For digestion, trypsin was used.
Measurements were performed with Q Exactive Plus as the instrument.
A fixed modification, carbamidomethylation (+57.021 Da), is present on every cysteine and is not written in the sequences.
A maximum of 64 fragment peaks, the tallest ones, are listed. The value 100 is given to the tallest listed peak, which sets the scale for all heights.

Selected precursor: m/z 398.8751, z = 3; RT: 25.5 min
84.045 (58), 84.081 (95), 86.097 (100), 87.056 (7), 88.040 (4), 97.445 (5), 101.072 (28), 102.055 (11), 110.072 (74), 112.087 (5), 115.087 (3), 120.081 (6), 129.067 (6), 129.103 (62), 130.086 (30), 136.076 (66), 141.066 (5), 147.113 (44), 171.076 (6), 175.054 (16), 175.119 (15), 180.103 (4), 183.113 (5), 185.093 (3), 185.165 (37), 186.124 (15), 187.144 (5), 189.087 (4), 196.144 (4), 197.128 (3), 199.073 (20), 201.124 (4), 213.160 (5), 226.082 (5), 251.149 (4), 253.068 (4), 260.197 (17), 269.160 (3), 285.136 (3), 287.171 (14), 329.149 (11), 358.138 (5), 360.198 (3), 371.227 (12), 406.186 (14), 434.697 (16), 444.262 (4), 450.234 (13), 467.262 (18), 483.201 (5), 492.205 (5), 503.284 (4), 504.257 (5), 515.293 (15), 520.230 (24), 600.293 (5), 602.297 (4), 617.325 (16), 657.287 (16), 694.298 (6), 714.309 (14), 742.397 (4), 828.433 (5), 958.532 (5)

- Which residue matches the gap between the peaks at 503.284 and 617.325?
  The gap is 114.041, which matches asparagine (N), residue mass 114.043.

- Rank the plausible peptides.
  KGTYQNNELK
Conf.: 99%

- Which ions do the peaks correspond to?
  immonium L/I (86.097), immonium K-NH3 (84.081), immonium Y (136.076), y1-H2O (129.103), immonium E-H2O (84.045), y1 (147.113), y1-NH3 (130.086), immonium Q (101.072), y2 (260.197), y5 (617.325), b2 (186.124), b3 (287.171), b4 (450.234), y3-H2O (371.227), immonium E (102.055), immonium N (87.056), y5-NH3 (600.293), internal NNE (358.138), y4 (503.284), b3-H2O (269.160)

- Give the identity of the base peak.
  The identity of the m/z 86.097 peak is immonium L/I: the immonium ion of leucine or isoleucine.

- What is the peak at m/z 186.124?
  m/z 186.124 represents b2, namely the first 2 residues (KG), charge 1+.